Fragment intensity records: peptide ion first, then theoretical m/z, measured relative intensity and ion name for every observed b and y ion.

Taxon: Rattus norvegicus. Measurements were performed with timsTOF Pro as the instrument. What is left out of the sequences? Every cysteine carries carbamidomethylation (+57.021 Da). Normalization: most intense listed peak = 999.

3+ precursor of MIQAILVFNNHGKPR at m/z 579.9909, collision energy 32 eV
272.172 ... 415 y(2)
373.190 ... 430 b(3)
411.720 ... 350 y(7)(2+)
444.228 ... 619 b(4)
457.288 ... 250 y(4)
485.254 ... 290 y(8)(2+)
534.789 ... 504 y(9)(2+)
557.312 ... 290 b(5)
591.331 ... 999 y(10)(2+)
594.347 ... 130 y(5)
647.873 ... 604 y(11)(2+)
670.396 ... 50 b(6)
683.391 ... 500 y(12)(2+)
747.420 ... 445 y(13)(2+)
803.962 ... 445 y(14)(2+)
822.433 ... 365 y(7)
969.501 ... 220 y(8)
1068.570 ... 175 y(9)
1181.654 ... 125 y(10)
1294.738 ... 280 y(11)

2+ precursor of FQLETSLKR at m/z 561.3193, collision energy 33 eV
276.134 ... 149 b(2)
303.214 ... 73 y(2)
389.218 ... 74 b(3)
416.298 ... 69 y(3)
503.330 ... 284 y(4)
518.261 ... 59 b(4)
604.378 ... 393 y(5)
733.420 ... 693 y(6)
846.504 ... 999 y(7)
974.563 ... 20 y(8)

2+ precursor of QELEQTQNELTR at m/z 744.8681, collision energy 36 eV
276.167 ... 300 y(2)
371.193 ... 913 b(3)
389.251 ... 714 y(3)
500.235 ... 571 b(4)
518.293 ... 128 y(4)
632.336 ... 913 y(5)
729.341 ... 771 b(6)
760.395 ... 628 y(6)
861.442 ... 942 y(7)
989.501 ... 999 y(8)
1118.544 ... 442 y(9)
1231.628 ... 614 y(10)

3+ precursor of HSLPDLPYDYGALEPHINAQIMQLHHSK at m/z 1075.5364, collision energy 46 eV
338.182 ... 749 b(3)
508.263 ... 799 y(4)
550.262 ... 774 b(5)
663.346 ... 949 b(6)
665.309 ... 974 b(12)(2+)
778.909 ... 674 y(13)(2+)
827.436 ... 262 y(14)(2+)
891.957 ... 712 y(15)(2+)
903.428 ... 949 b(16)(2+)
959.970 ... 999 b(17)(2+)
984.018 ... 924 y(17)(2+)
1012.528 ... 549 y(18)(2+)
1016.992 ... 974 b(18)(2+)
1281.632 ... 799 y(22)(2+)
1302.631 ... 649 b(23)(2+)
1338.174 ... 674 y(23)(2+)
1444.213 ... 112 y(25)(2+)
1500.755 ... 612 y(26)(2+)

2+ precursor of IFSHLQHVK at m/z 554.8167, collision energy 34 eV
246.181 ... 117 y(2)
261.160 ... 173 b(2)
348.192 ... 100 b(3)
383.240 ... 514 y(3)
485.251 ... 284 b(4)
511.299 ... 250 y(4)
598.335 ... 98 b(5)
624.383 ... 801 y(5)
726.393 ... 279 b(6)
761.442 ... 634 y(6)
848.474 ... 999 y(7)
863.452 ... 228 b(7)
962.521 ... 149 b(8)
995.542 ... 268 y(8)

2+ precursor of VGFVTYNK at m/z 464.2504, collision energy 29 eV
261.156 ... 396 y(2)
304.166 ... 451 b(3)
424.219 ... 55 y(3)
525.267 ... 806 y(4)
624.335 ... 999 y(5)
771.404 ... 290 y(6)
781.388 ... 414 b(7)
828.425 ... 198 y(7)

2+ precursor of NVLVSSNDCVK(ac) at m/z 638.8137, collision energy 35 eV
214.119 ... 999 b(2)
288.192 ... 666 y(2)
327.203 ... 858 b(3)
426.271 ... 791 b(4)
448.222 ... 166 y(3)
513.303 ... 508 b(5)
563.249 ... 466 y(4)
600.335 ... 807 b(6)
677.292 ... 400 y(5)
764.324 ... 483 y(6)
829.405 ... 633 b(8)
851.356 ... 766 y(7)
950.425 ... 358 y(8)
989.436 ... 483 b(9)
1063.509 ... 166 y(9)
1088.504 ... 200 b(10)

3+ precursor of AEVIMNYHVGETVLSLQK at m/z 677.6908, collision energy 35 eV
201.087 ... 340 b(2)
275.171 ... 106 y(2)
413.239 ... 346 b(4)
475.287 ... 285 y(4)
588.372 ... 251 y(5)
605.843 ... 491 y(11)(2+)
687.375 ... 754 y(12)(2+)
687.440 ... 748 y(6)
744.396 ... 999 y(13)(2+)
788.488 ... 385 y(7)
809.917 ... 486 y(14)(2+)
822.409 ... 346 b(15)(2+)
866.459 ... 703 y(15)(2+)
915.993 ... 614 y(16)(2+)
917.530 ... 368 y(8)
974.552 ... 380 y(9)
1073.620 ... 184 y(10)
1210.679 ... 223 y(11)

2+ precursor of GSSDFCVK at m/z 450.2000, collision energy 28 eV
232.093 ... 387 b(3)
406.212 ... 999 y(3)
553.280 ... 426 y(4)
668.307 ... 416 y(5)
755.339 ... 338 y(6)

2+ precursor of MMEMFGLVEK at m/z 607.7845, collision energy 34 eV
375.224 ... 449 y(3)
392.131 ... 999 b(3)
488.308 ... 469 y(4)
523.171 ... 490 b(4)
545.329 ... 644 y(5)
692.398 ... 697 y(6)
823.438 ... 483 y(7)
952.481 ... 644 y(8)
1083.521 ... 329 y(9)

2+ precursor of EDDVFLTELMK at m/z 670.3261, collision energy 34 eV
245.077 ... 647 b(2)
278.153 ... 495 y(2)
360.104 ... 676 b(3)
391.237 ... 799 y(3)
459.172 ... 447 b(4)
520.280 ... 599 y(4)
606.241 ... 257 b(5)
621.328 ... 999 y(5)
734.412 ... 638 y(6)
881.480 ... 409 y(7)
980.549 ... 561 y(8)
1095.575 ... 761 y(9)
1210.602 ... 438 y(10)

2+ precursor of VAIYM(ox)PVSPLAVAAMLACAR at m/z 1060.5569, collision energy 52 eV
284.197 ... 999 b(3)
406.187 ... 440 y(3)
447.260 ... 398 b(4)
477.224 ... 279 y(4)
590.308 ... 322 y(5)
594.296 ... 466 b(5)
691.348 ... 398 b(6)
721.348 ... 517 y(6)
790.417 ... 364 b(7)
792.385 ... 322 y(7)
863.423 ... 313 y(8)
877.449 ... 525 b(8)
962.491 ... 762 y(9)
974.502 ... 347 b(9)
1033.528 ... 432 y(10)
1087.586 ... 372 b(10)
1158.623 ... 364 b(11)
1243.665 ... 390 y(12)
1330.697 ... 517 y(13)
1526.818 ... 423 y(15)

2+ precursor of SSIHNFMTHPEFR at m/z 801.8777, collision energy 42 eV
322.187 ... 605 y(2)
539.257 ... 999 b(5)
548.283 ... 915 y(4)
685.342 ... 915 y(5)
686.326 ... 774 b(6)
786.389 ... 872 y(6)
817.366 ... 971 b(7)
917.430 ... 844 y(7)
1055.473 ... 169 b(9)
1064.498 ... 127 y(8)
1178.541 ... 760 y(9)
1315.600 ... 394 y(10)

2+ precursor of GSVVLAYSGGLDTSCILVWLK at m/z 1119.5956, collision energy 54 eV
343.198 ... 520 b(4)
446.276 ... 853 y(3)
456.282 ... 527 b(5)
527.319 ... 603 b(6)
545.345 ... 347 y(4)
658.429 ... 229 y(5)
690.382 ... 624 b(7)
777.414 ... 437 b(8)
834.436 ... 62 b(9)
891.457 ... 999 b(10)
931.543 ... 590 y(7)
1004.541 ... 298 b(11)
1018.575 ... 326 y(8)
1119.623 ... 368 y(9)
1220.616 ... 160 b(13)
1234.650 ... 62 y(10)
1404.755 ... 201 y(12)
1461.777 ... 215 y(13)
1548.809 ... 153 y(14)